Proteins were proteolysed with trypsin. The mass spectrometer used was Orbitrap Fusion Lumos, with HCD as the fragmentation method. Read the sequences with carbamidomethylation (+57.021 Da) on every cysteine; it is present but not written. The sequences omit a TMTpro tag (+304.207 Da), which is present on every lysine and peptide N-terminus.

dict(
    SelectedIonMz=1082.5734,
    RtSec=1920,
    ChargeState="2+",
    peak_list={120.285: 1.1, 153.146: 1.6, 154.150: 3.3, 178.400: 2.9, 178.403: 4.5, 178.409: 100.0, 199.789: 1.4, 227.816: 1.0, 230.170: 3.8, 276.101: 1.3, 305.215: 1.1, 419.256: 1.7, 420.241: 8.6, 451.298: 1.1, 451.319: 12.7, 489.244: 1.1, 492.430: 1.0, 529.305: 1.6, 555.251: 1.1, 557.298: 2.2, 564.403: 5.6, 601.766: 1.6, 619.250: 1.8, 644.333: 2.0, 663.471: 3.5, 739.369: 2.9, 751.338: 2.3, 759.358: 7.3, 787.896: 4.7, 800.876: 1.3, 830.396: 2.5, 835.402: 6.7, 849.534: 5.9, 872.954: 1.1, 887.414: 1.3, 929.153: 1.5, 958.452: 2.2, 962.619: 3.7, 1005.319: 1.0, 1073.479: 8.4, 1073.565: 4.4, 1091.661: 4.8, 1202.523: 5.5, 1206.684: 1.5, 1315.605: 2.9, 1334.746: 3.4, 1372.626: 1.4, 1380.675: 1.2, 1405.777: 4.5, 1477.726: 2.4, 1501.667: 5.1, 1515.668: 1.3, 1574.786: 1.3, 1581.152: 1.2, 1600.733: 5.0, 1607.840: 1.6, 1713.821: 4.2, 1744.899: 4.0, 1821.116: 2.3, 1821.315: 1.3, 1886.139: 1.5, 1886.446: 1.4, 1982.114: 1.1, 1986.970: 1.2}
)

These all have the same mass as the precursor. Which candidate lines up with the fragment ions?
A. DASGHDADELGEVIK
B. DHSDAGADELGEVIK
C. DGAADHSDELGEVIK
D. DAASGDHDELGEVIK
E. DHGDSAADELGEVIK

Answer: B
Match counts for b and y ions: 22 for A, 29 for B, 21 for C, 21 for D and 24 for E.

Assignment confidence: 99%
Peaks accounted for: 451.319 = y1 | 420.241 = b1 | 1073.479 = b8 | 759.358 = b4 | 849.534 = y5 | 564.403 = y2 | 1202.523 = b9 | 1501.667 = b12 | 1600.733 = b13 | 1091.661 = y7 | 1405.777 = y11 | 1073.565 = precursor-H2O 2+ | 1713.821 = b14 | 1744.899 = y14 | 962.619 = y6 | 663.471 = y3 | 1334.746 = y10 | 1315.605 = b10 | 830.396 = b5 | 751.338 = b12 2+ | 557.298 = b2 | 958.452 = b7 | 644.333 = b3 | 601.766 = b9 2+ | 529.305 = a2 | 1607.840 = y13 | 1206.684 = y8 | 1372.626 = b11 | 800.876 = b13 2+ | 887.414 = b6 | 305.215 = intact tag | 872.954 = y14 2+